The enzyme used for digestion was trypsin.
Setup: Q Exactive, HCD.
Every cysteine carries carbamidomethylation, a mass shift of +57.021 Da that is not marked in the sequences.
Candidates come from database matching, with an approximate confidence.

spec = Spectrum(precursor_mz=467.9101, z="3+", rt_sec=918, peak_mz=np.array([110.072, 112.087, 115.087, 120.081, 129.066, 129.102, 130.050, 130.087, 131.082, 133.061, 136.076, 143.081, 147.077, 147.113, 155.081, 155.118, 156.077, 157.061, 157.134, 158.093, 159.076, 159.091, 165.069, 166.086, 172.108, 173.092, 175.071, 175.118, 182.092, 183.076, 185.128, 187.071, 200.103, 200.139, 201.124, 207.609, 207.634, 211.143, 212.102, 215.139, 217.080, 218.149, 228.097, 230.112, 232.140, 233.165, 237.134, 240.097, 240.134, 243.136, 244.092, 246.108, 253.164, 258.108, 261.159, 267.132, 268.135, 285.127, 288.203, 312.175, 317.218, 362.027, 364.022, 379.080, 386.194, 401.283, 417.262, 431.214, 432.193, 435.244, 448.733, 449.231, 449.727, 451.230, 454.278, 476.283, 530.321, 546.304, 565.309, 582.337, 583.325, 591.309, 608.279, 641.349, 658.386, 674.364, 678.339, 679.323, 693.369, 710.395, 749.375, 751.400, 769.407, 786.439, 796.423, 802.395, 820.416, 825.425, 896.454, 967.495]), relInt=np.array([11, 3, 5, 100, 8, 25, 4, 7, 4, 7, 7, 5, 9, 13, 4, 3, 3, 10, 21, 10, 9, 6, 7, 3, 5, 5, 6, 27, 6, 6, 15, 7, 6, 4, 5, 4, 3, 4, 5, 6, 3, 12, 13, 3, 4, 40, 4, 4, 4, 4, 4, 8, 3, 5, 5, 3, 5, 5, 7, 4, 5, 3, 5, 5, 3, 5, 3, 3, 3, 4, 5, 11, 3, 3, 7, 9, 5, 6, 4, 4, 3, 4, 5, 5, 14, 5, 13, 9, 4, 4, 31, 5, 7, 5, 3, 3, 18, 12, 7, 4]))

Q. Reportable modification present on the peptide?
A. No, none to report.

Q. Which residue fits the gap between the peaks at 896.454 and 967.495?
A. The two peaks differ by 71.041; this matches alanine (A), residue mass 71.037.

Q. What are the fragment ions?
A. 147.113 = y1 +K; 218.149 = y2 +A; 317.218 = y3 +V; 454.278 = y4 +H; 582.337 = y5 +Q; 710.395 = y6 +Q; 825.425 = y7 +D; 896.454 = y8 +A; 448.733 = y8(2+); 967.495 = y9 +A; 261.159 = b2 +FL; 129.102 = y1-H2O; 130.087 = y1-NH3; 200.139 = y2-H2O; 201.124 = y2-NH3; 565.309 = y5-NH3; 693.369 = y6-NH3; 233.165 = a2; 212.102 = internal SAA-H2O; 228.097 = internal SSA-H2O; 230.112 = internal SAA; 246.108 = internal SSA; 258.108 = internal AAD; 110.072 = imm H; 120.081 = imm F

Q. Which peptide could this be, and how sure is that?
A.
#1 FLSSAADQQHVAK (confidence 99%)

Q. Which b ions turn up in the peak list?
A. b2.

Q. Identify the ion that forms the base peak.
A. The peak at m/z 120.081 is the ion imm F, which here means the immonium ion of phenylalanine.